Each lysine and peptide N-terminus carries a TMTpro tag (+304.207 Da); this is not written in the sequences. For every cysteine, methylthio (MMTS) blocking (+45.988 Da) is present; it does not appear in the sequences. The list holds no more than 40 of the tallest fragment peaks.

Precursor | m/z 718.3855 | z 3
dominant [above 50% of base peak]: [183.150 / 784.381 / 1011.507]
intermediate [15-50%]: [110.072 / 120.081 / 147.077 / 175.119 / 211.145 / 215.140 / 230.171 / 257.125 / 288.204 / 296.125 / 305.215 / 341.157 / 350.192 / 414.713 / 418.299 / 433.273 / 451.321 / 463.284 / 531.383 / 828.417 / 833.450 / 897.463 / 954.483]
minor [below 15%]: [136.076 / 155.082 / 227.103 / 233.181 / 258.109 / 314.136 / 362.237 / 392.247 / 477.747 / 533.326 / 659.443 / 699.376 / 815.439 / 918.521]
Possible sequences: {"LLQDSGAPDGTLNIIHGQ": 0.60}
Precursor neutral mass: 2152.135 Da
Fragment matches: [(110.07, "immonium H"), (147.08, "y1"), (305.22, "cleaved tag"), (341.16, "y3"), (418.30, "b1"), (531.38, "b2"), (659.44, "b3"), (918.52, "b6")]

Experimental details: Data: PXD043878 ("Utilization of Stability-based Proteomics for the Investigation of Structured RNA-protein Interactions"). Sample species: Homo sapiens. Sample conditions: strain: LNCaP; material: nuclear lysate. Digestion protease: trypsin. The instrument was Orbitrap Exploris 480, and the fragmentation method was HCD.